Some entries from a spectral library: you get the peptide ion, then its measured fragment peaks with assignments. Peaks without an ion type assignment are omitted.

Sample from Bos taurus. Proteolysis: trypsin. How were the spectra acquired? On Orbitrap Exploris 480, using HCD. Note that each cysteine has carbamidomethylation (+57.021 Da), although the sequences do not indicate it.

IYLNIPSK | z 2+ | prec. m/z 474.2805
1) 834.471; 25 <y7>
2) 671.409; 42 <y6>
3) 558.323; 11 <y5>
4) 504.281; 5 <b4>
5) 476.287; 5 <a4>
6) 444.281; 10 <y4>
7) 391.197; 19 <internal-YLN>
8) 341.218; 4 <internal-LNI>
9) 331.197; 100 <y3>
10) 313.187; 8 <y3-H2O>
11) 277.154; 18 <b2>
12) 249.159; 59 <a2>
13) 234.145; 10 <y2>
14) 228.134; 19 <internal-LN>
15) 200.139; 6 <internal-LN-CO>
16) 185.092; 5 <internal-PS>
17) 147.113; 13 <y1>
18) 136.076; 89 <immonium Y>
19) 130.086; 5 <y1-NH3>
20) 129.102; 16 <y1-H2O>
Estimated confidence: firm

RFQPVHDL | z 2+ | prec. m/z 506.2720
1) 765.416; 5 <b6>
2) 737.421; 4 <a6>
3) 628.356; 66 <b5>
4) 611.330; 4 <b5-NH3>
5) 600.362; 50 <a5>
6) 529.288; 4 <b4>
7) 440.724; 18 <b7^2>
8) 432.236; 33 <b3>
9) 404.240; 3 <a3>
10) 384.187; 14 <y3>
11) 383.211; 12 <b6^2>
12) 265.147; 4 <b4^2>
13) 253.093; 22 <internal-HD>
14) 247.129; 5 <y2>
15) 197.128; 3 <internal-PV>
16) 169.133; 5 <internal-PV-CO>
17) 132.102; 5 <y1>
18) 120.081; 7 <immonium F>
19) 110.071; 100 <immonium H>
Estimated confidence: firm

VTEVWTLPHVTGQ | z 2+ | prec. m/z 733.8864
1) 1137.609; 9 <y10>
2) 1038.537; 32 <y9>
3) 852.458; 22 <y8>
4) 751.409; 15 <y7>
5) 638.326; 100 <y6>
6) 541.275; 16 <y5>
7) 516.246; 7 <internal-TEVW>
8) 435.235; 9 <internal-PHVT>
9) 429.234; 9 <b4>
10) 401.240; 10 <a4>
11) 334.187; 16 <internal-PHV>
12) 330.166; 48 <b3>
13) 312.155; 80 <b3-H2O>
14) 286.157; 8 <internal-VW>
15) 237.134; 8 <internal-HV>
16) 235.119; 47 <internal-PH>
17) 231.098; 23 <internal-TE>
18) 229.118; 9 <internal-EV>
19) 213.087; 9 <internal-TE-H2O>
20) 204.098; 9 <y2>
21) 201.123; 50 <b2>
22) 183.113; 67 <b2-H2O>
23) 173.128; 36 <a2>
24) 159.092; 34 <immonium W>
25) 147.076; 13 <y1>
26) 110.071; 18 <immonium H>
Estimated confidence: firm

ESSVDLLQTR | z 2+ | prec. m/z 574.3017
1) 1018.554; 6 <y9>
2) 931.521; 28 <y8>
3) 844.488; 20 <y7>
4) 745.420; 100 <y6>
5) 630.394; 43 <y5>
6) 517.309; 38 <y4>
7) 500.198; 11 <b5-H2O>
8) 404.225; 23 <y3>
9) 385.171; 8 <b4-H2O>
10) 302.134; 8 <internal-SVD>
11) 286.103; 14 <b3-H2O>
12) 276.167; 10 <y2>
13) 217.082; 7 <b2>
14) 199.071; 16 <b2-H2O>
15) 189.087; 12 <a2>
16) 187.108; 6 <internal-SV>
17) 175.119; 13 <y1>
18) 159.113; 20 <internal-SV-CO>
Estimated confidence: firm

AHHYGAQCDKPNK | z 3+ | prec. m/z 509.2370
1) 1017.479; 8 <y9>
2) 872.392; 8 <y7-NH3>
3) 761.360; 18 <y6>
4) 659.305; 10 <y11^2>
5) 637.284; 13 <b6>
6) 566.247; 10 <b5>
7) 486.303; 9 <y4>
8) 358.208; 29 <y3>
9) 346.161; 15 <b3>
10) 328.151; 13 <b3-H2O>
11) 301.129; 14 <internal-HY>
12) 283.627; 12 <b5^2>
13) 273.135; 12 <internal-HY-CO>
14) 261.156; 8 <y2>
15) 212.103; 9 <internal-PN>
16) 209.103; 41 <b2>
17) 181.108; 14 <a2>
18) 147.113; 23 <y1>
19) 136.076; 27 <immonium Y>
20) 133.043; 9 <immonium C(cam)>
21) 130.086; 14 <y1-NH3>
22) 129.102; 100 <y1-H2O>
23) 129.066; 8 <internal-GA>
24) 110.071; 56 <immonium H>
Estimated confidence: firm